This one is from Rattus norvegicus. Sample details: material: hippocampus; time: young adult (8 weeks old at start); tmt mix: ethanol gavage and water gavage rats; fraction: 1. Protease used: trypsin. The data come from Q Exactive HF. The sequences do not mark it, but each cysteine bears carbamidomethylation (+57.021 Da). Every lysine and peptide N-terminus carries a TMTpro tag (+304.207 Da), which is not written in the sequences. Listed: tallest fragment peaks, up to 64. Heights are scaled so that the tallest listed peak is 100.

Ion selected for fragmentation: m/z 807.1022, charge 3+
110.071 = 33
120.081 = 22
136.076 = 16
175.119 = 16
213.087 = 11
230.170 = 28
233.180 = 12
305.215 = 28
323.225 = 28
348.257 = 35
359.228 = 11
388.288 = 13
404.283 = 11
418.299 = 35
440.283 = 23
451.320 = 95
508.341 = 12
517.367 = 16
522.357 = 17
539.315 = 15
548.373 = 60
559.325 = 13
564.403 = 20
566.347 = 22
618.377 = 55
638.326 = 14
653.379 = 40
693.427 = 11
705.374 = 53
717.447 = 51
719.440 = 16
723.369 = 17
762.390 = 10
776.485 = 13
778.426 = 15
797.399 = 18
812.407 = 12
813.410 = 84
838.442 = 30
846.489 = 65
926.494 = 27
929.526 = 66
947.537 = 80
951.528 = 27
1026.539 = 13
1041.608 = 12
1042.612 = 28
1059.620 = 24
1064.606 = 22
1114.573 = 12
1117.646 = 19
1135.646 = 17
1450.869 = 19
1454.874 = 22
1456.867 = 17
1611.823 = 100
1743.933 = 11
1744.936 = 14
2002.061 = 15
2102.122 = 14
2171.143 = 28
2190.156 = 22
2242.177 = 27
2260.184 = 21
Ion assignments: 305.215 = intact tag, 418.299 = b1, 451.320 = y1, 566.347 = y2, 618.377 = b3, 653.379 = y3, 717.447 = b4, 813.410 = y4, 846.489 = b5, 926.494 = y5, 929.526 = b6-H2O, 947.537 = b6, 1042.612 = b7-H2O, 1114.573 = y7, 1117.646 = b8
Putative peptide: LEAVETLGSTSTICSDK (prob. 99%)
PTMs: only the fixed ones
Chemical formula: C90[13C]14H177N21[15N]4O37S
Calculated mass: 2418.2809 Da
Mass error: +1.6 ppm
Matched intensity: 40%
Cleavages seen: 12 of 16
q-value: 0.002
Measured neutral mass: 2418.285 Da